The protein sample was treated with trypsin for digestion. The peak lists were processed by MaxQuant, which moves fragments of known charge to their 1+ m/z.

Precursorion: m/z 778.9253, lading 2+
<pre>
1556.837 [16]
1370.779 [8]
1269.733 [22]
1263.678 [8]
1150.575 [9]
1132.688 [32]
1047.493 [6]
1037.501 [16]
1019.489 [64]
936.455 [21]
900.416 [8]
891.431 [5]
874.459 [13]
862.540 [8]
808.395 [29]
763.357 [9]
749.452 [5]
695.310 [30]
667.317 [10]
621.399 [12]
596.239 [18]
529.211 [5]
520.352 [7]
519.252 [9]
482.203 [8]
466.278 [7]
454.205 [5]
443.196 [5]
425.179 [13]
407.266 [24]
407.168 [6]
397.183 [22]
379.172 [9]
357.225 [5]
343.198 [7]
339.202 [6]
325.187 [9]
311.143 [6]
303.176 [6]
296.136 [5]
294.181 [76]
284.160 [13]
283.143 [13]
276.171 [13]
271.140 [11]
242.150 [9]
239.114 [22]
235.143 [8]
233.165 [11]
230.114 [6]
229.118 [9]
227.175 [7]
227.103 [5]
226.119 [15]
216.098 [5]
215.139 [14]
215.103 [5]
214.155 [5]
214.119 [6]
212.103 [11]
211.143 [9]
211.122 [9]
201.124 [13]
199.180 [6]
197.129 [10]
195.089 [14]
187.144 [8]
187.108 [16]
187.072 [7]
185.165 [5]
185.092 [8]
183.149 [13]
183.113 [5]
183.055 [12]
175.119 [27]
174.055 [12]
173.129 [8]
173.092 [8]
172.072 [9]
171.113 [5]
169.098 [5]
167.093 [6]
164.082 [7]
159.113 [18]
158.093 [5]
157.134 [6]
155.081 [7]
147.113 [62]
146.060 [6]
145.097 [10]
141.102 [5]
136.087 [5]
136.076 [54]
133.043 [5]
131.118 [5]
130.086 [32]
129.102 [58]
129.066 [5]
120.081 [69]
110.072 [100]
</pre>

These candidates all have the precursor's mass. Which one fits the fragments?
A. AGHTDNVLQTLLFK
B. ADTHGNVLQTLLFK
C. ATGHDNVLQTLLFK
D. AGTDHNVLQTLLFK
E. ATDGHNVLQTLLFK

It is B, ADTHGNVLQTLLFK.

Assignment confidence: 99%
Fragment annotation:
110.07 → immonium H
120.08 → immonium F
129.10 → y1-H2O
130.09 → y1-NH3
147.11 → y1
167.09 → HG-CO internal
172.07 → GN internal
187.07 → b2
187.14 → TL-CO internal
195.09 → HG internal
197.13 → TL-H2O internal
199.18 → LL-CO internal
212.10 → QT-H2O internal
214.12 → NV internal
214.16 → LQ-CO internal
215.14 → TL internal
227.18 → LL internal
230.11 → QT internal
239.11 → TH internal
242.15 → LQ internal
271.14 → GNV internal
276.17 → y2-H2O
294.18 → y2
296.14 → THG internal
325.19 → LQT-H2O internal
343.20 → LQT internal
397.18 → a4
407.17 → b4-H2O
407.27 → y3
425.18 → b4
454.21 → a5
482.20 → b5
519.25 → b10^2
520.35 → y4
596.24 → b6
621.40 → y5
667.32 → a7
695.31 → b7
749.45 → y6
808.40 → b8
862.54 → y7
936.46 → b9
1019.49 → b10-H2O
1037.50 → b10
1150.58 → b11
1263.68 → b12
1269.73 → y11
1370.78 → y12
1556.84 → precursor